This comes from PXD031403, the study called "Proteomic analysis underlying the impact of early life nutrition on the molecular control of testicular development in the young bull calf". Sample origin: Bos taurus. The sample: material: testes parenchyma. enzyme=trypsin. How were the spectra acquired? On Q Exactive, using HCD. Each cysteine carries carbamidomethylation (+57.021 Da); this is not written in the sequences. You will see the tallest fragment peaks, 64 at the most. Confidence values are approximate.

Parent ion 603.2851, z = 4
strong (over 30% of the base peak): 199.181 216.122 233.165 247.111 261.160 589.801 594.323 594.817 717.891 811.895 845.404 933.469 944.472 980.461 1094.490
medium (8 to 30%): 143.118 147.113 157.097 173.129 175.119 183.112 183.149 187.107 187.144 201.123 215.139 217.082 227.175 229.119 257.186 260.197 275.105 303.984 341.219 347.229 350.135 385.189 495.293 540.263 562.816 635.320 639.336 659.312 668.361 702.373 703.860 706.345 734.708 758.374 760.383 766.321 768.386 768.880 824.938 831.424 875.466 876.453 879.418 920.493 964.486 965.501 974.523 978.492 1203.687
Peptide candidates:
1. EMGIEDISEEVVSSHQSYSRK (very likely)
Modified residues: none | Chemical formula: C100H160N28O39S | Error: -0.2 ppm | Matched intensity: 10% | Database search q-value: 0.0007 | Protein: CD34 molecule (CD34, A0A3Q1LL53) | Residues: 267-287 | Protein's organism: Bos taurus | Neutral mass: 2409.111 Da | Residues the ladder does not order: E1-I7, S8-E9, S13-R20
Marked peaks: 147.113 y1+, 540.263 y9++, 589.801 y10++, 639.336 y11++, 703.860 y12++, 811.895 y14++